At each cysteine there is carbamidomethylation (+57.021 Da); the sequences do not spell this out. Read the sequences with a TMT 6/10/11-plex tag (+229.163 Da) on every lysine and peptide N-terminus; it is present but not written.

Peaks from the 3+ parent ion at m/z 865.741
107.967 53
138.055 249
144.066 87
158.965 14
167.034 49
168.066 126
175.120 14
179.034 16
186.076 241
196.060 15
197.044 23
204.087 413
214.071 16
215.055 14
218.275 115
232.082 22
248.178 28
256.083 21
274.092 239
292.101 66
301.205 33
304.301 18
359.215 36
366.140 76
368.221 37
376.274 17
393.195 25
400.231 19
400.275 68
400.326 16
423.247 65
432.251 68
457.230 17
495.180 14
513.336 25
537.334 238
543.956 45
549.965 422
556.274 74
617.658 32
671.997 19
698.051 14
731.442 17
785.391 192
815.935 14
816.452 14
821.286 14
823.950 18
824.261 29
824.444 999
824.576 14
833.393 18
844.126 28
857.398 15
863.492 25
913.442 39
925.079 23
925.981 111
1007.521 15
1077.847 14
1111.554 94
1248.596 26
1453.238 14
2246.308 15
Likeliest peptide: AVHPTQPSSNPAGR + O-linked sugar of composition HexNAc1Hex1NeuAc2 (+947.323 Da) (site open)
Chance of being right: 90%
Other possibilities: none
Measured neutral mass: 2594.201 Da
Identified fragments:
138.055: ox HexNAc fragment
144.066: ox HexNAc fragment
168.066: ox HexNAc-2H2O
175.120: y1
186.076: ox HexNAc-H2O
204.087: ox HexNAc
274.092: ox NeuAc-H2O
292.101: ox NeuAc
301.205: b1
359.215: b5-H2O(2+)
366.140: ox HexHexNAc
368.221: b5(2+)
393.195: y8(2+)
400.231: y4
400.275: b2
423.247: b6-H2O(2+)
432.251: b6(2+)
457.230: y9(2+)
537.334: b3
549.965: Y0(3+)
556.274: y11(2+)
617.658: Y1(3+)
785.391: y8
824.444: Y0(2+)
863.492: b6
913.442: y9
925.981: Y1(2+)
1111.554: y11
1248.596: y12

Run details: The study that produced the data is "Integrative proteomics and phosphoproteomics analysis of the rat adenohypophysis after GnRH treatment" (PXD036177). Sample from Rattus norvegicus. Sample details: material: adenohypophysis; multiplexed conditions: negative control and GnRH (gonadorelin) treated. The protease here was trypsin. Data were collected with HCD fragmentation on Q Exactive HF.